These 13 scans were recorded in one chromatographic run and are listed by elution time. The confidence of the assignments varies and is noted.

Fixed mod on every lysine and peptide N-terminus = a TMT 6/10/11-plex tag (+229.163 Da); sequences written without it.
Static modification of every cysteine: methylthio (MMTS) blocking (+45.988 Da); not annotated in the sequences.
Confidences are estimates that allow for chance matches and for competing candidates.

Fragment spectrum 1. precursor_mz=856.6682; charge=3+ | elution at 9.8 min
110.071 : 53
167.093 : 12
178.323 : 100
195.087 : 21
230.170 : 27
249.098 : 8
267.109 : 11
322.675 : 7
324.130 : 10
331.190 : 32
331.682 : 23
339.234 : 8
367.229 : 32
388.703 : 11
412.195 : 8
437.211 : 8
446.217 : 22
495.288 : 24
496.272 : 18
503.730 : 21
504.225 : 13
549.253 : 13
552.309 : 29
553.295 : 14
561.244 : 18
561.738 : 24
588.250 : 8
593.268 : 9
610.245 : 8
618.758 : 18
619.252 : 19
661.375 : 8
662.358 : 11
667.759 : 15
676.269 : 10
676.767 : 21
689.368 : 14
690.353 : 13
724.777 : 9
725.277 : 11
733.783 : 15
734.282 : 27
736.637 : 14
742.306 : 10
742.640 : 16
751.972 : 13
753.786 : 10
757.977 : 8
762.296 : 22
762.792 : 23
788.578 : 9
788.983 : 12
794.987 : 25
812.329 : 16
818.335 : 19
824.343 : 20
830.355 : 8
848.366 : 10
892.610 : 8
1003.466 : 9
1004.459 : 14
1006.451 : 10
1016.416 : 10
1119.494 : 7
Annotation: no assignments
Top hit: unidentified

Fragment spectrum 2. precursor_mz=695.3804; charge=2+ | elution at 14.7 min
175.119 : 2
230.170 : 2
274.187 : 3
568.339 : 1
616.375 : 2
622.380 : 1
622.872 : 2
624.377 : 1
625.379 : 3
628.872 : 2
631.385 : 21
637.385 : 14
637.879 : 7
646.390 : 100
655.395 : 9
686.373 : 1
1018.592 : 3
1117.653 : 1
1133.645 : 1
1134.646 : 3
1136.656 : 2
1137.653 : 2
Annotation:
* 175.119 = y1
* 230.170 = whole tag
* 274.187 = y2
* 646.390 = prec-H3PO4²⁺
* 686.373 = prec-H2O²⁺
* 1018.592 = b6-H3PO4
* 1117.653 = b7-H3PO4
Top hit: T[+79.9663]SSKSSVR, 0.10 / TS[+79.9663]SKSSVR, 0.10 / TSSKSS[+79.9663]VR, 0.10 / TSS[+79.9663]KSSVR, 0.05
Same sequence; the site is what is uncertain.

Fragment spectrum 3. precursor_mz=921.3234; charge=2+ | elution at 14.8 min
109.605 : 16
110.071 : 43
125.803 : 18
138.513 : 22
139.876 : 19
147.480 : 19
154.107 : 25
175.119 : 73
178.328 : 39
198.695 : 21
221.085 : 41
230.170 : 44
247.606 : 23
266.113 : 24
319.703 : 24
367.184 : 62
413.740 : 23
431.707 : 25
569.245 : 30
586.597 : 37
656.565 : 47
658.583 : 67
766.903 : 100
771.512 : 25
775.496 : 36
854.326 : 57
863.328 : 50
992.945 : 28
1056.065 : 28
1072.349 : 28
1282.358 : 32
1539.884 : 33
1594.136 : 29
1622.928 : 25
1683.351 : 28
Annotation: no assignments
Top hit: no confident match

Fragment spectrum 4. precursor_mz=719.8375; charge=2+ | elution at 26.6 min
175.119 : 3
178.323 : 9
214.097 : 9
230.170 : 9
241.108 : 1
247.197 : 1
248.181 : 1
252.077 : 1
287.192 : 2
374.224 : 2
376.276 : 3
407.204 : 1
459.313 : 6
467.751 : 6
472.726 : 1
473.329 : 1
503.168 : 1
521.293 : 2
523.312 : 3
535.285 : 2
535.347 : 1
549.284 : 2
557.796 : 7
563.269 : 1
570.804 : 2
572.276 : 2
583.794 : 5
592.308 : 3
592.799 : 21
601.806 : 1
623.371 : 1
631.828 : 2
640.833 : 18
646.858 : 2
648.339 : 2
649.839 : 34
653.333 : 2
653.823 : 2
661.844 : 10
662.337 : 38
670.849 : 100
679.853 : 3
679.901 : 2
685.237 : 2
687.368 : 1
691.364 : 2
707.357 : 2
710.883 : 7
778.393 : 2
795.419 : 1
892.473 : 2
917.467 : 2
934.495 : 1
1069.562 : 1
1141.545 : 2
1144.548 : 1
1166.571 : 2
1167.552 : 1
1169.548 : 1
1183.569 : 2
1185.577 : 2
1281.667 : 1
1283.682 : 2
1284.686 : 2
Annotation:
* 175.119 = y1
* 230.170 = whole tag
* 287.192 = b1
* 374.224 = b2
* 407.204 = y3-H3PO4
* 467.751 = b7²⁺
* 521.293 = b3
* 549.284 = b8²⁺
* 583.794 = b9-H3PO4²⁺
* 670.849 = prec-H3PO4²⁺
* 691.364 = y6-H3PO4
* 707.357 = b5
* 778.393 = b6
* 917.467 = b7-NH3
* 934.495 = b7
* 1166.571 = b9-H3PO4
Top hit: GSFEGARYS[+79.9663]R, 0.98
Modifications: phosphorylation on S9; Explained intensity: 39%; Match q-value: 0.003; Residues whose order the peaks leave open: E4-G5

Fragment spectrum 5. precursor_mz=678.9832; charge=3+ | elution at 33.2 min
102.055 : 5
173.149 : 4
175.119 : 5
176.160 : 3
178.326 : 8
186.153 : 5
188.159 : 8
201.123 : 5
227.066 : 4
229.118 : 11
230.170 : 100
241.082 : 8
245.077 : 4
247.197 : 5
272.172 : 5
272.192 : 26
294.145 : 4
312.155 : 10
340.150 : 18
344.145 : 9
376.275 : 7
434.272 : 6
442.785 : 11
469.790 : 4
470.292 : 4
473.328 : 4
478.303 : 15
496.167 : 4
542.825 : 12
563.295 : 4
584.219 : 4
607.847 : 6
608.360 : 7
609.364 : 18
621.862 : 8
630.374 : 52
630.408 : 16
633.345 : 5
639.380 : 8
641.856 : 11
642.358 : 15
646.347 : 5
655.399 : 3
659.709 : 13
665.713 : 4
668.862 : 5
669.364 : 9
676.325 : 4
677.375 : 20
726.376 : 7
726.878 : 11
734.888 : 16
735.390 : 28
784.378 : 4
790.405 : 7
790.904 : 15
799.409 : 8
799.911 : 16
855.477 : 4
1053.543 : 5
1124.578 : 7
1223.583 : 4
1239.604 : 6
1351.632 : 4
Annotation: no assignments
Top hit: unknown

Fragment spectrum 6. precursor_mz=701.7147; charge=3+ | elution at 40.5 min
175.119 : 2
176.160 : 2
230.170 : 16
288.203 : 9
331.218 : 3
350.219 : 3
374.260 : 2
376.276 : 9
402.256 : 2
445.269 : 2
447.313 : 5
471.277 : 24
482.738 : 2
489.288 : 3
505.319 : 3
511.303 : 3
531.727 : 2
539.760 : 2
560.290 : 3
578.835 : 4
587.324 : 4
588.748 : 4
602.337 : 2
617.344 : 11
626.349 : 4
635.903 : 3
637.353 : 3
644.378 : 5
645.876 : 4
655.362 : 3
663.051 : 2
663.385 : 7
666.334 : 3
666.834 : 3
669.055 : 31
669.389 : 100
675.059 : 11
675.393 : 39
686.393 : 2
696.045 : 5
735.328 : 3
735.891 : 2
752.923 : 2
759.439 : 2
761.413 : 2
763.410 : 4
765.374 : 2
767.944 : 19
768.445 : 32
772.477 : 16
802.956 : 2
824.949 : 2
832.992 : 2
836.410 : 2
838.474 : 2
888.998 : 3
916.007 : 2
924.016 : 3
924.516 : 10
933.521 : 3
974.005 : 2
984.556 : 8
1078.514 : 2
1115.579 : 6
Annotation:
* 230.170 = whole tag
* 331.218 = b1
* 374.260 = a2
* 376.276 = y1
* 402.256 = b2
* 471.277 = b3-H3PO4
* 505.319 = y2
* 511.303 = b8-H3PO4²⁺
* 560.290 = b8²⁺
* 617.344 = b10-H3PO4²⁺
* 655.362 = b5-H3PO4
* 666.334 = b10²⁺
* 666.834 = b10²⁺ iso1
* 669.055 = prec-H3PO4³⁺
* 696.045 = prec-NH3³⁺
* 735.328 = b5-H2O
* 767.944 = y12²⁺
* 768.445 = y12²⁺ iso1
* 772.477 = y5
* 984.556 = y7
Top hit: TAS[+79.9663]PSPLRPDAPVEK, 0.85 / TASPS[+79.9663]PLRPDAPVEK, 0.05
Same sequence; the site is what is uncertain.
Modifications: phosphorylation on S3; Explained intensity: 42%; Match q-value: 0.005; Residues whose order the peaks leave open: P4-R8, P9-D10, A11-V13

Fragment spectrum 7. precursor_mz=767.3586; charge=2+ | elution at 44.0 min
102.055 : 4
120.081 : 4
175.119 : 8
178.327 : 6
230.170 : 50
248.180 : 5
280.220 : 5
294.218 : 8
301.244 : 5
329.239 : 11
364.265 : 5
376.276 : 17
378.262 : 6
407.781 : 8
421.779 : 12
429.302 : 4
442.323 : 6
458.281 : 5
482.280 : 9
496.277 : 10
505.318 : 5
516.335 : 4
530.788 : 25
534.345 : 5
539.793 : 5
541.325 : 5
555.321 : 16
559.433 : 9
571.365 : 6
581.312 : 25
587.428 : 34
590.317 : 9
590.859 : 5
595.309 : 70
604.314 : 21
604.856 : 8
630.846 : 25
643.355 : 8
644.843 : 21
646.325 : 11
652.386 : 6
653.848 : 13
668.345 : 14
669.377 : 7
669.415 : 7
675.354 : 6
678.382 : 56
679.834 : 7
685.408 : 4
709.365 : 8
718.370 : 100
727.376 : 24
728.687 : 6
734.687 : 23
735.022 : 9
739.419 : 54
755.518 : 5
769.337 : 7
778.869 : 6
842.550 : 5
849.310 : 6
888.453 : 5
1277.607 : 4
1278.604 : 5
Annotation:
* 102.055 = immonium E
* 230.170 = whole tag
* 421.779 = b4²⁺
* 496.277 = b5²⁺
* 530.788 = b6-H3PO4²⁺
* 559.433 = a1
* 587.428 = b1
* 595.309 = b7-H3PO4²⁺
* 644.843 = b8-H3PO4²⁺
* 718.370 = prec-H3PO4²⁺
* 755.518 = b3
* 842.550 = b4
* 849.310 = y8-H3PO4
Top hit: KPASCS[+79.9663]EVE, 0.90
Modifications: phosphorylation on S6; Explained intensity: 39%; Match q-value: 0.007; Residues whose order the peaks leave open: P2-A3, S6-E9

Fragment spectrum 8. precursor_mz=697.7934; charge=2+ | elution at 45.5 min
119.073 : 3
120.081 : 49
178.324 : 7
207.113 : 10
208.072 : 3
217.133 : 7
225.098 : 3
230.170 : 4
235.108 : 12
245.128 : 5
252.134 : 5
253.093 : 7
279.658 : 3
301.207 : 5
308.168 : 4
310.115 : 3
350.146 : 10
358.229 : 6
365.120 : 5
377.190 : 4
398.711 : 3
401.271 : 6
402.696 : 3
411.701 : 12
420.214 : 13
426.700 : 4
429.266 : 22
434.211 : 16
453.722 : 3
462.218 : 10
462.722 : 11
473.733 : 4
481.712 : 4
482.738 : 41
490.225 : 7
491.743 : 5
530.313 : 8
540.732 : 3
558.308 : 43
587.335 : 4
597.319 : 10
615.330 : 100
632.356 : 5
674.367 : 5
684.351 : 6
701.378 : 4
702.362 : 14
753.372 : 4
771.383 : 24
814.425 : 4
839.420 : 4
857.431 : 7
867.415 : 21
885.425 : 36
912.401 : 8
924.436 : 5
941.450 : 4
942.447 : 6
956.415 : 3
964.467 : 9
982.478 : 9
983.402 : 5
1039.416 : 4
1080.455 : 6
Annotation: no assignments
Top hit: no confident match

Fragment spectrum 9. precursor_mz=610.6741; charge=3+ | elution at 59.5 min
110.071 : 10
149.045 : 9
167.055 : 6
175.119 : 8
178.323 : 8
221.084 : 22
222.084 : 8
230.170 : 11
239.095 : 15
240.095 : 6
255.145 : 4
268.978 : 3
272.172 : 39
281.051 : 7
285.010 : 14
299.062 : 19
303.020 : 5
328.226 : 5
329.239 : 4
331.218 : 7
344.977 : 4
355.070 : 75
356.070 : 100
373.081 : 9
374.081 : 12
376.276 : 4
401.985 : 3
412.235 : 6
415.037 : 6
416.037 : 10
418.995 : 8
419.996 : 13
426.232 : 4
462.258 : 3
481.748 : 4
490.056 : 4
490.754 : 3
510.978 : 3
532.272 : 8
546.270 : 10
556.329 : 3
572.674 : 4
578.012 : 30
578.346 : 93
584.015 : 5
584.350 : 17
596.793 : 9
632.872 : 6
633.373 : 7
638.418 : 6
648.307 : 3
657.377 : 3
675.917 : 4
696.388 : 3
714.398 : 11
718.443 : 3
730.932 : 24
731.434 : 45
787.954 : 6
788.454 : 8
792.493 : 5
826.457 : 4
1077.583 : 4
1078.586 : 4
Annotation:
* 175.119 = y1
* 230.170 = whole tag
* 255.145 = y2-NH3
* 272.172 = y2
* 328.226 = b4²⁺
* 329.239 = b1
* 462.258 = y8-H3PO4²⁺
* 578.012 = prec-H3PO4³⁺
* 632.872 = b10²⁺
* 633.373 = b10²⁺ iso1
* 638.418 = b4-NH3
* 730.932 = b12-H3PO4²⁺
* 792.493 = b6-NH3
* 826.457 = y7-H3PO4
* 1077.583 = y10-H3PO4
* 1078.586 = y10-H3PO4 iso1
Top hit: VLGRPGPPFNIT[+79.9663]PR, 0.90
Modifications: phosphorylation on T12; Explained intensity: 20%; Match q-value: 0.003; Residues whose order the peaks leave open: L2-R4, P5-N10, I11-T12

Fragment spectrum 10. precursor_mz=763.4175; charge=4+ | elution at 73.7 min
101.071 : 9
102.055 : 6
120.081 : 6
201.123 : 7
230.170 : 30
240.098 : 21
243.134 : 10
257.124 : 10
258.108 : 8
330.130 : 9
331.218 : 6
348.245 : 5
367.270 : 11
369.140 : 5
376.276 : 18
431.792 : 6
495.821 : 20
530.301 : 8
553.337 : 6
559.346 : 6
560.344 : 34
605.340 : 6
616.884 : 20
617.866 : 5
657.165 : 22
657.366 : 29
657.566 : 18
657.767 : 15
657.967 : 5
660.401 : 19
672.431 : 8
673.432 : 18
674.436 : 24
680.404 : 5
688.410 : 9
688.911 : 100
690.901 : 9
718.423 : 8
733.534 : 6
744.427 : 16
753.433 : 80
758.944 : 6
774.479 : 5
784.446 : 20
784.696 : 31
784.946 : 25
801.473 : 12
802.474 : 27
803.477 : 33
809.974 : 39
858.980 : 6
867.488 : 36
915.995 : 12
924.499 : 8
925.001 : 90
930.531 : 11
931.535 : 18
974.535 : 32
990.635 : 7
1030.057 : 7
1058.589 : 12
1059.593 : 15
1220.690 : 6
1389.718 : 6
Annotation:
* 101.071 = immonium Q
* 102.055 = immonium E
* 230.170 = whole tag
* 367.270 = y2²⁺
* 376.276 = y1
* 431.792 = y3²⁺
* 495.821 = y4²⁺
* 560.344 = y5²⁺
* 616.884 = y6²⁺
* 660.401 = y7²⁺
* 733.534 = y2
* 990.635 = y4
Top hit: IRLEQQVEDLECSLEQEKK, 0.90
Modifications: only the fixed ones; Explained intensity: 17%; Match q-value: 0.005; Residues whose order the peaks leave open: I1-C12

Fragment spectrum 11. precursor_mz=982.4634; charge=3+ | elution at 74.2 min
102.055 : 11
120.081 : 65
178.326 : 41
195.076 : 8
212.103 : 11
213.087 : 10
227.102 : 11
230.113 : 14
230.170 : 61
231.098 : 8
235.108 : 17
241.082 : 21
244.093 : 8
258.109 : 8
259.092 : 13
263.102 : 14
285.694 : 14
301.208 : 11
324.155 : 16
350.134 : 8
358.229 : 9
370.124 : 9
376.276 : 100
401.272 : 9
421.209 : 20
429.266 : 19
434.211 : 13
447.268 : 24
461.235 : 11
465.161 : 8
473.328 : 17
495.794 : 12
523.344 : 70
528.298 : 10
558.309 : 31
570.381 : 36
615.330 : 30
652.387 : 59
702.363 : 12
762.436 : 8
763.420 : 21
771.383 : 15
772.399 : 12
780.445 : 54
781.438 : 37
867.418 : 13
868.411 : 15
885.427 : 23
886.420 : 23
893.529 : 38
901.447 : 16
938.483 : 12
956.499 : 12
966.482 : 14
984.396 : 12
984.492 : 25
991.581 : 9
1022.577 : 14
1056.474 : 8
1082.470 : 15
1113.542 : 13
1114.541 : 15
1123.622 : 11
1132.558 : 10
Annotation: no assignments
Top hit: unidentified

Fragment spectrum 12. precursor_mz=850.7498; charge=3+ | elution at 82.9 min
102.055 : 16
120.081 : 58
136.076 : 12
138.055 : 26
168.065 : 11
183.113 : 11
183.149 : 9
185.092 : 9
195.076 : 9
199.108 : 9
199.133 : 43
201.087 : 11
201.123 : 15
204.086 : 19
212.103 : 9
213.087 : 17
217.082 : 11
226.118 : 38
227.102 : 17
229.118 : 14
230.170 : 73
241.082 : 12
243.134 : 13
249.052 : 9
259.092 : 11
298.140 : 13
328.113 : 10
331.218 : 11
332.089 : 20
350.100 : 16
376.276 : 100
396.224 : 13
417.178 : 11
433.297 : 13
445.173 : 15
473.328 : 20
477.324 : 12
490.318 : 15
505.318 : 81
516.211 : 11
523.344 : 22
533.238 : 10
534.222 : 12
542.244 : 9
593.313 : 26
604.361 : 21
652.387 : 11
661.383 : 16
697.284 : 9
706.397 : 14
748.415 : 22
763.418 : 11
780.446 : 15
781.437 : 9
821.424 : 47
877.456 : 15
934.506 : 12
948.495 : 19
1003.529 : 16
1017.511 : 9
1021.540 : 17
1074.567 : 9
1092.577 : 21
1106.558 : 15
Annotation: no assignments
Top hit: unknown

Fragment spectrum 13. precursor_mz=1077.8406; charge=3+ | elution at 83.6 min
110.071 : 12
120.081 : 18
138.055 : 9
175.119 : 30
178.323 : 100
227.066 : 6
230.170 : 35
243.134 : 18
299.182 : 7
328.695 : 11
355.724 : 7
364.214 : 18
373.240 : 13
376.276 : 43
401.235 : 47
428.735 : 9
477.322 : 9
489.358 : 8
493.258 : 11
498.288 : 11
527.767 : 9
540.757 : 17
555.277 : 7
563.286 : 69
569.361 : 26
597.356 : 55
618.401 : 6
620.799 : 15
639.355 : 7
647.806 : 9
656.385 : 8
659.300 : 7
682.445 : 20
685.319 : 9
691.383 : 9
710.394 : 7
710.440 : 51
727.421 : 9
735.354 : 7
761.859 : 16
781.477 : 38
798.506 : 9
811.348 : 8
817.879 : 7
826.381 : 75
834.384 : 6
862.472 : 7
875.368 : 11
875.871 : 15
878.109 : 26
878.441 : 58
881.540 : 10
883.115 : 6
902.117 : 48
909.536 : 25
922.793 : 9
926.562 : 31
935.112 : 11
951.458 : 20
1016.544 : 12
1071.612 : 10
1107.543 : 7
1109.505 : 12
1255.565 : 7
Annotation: no assignments
Top hit: no confident match

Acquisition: Organism(s): Mus musculus. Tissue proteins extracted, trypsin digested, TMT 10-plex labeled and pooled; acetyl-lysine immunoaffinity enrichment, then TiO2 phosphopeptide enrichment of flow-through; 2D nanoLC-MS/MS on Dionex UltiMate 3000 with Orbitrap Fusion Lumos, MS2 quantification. Conditions of this sample: strain: C57BL/6J; material: quadriceps muscle; extract: TiO2 phosphopeptide enrichment (acetyl-lysine flow-through); sex: male; mixed groups: young, aged, aged + Corylin, pooled reference. The protease used was trypsin. Spectra from Orbitrap Fusion Lumos.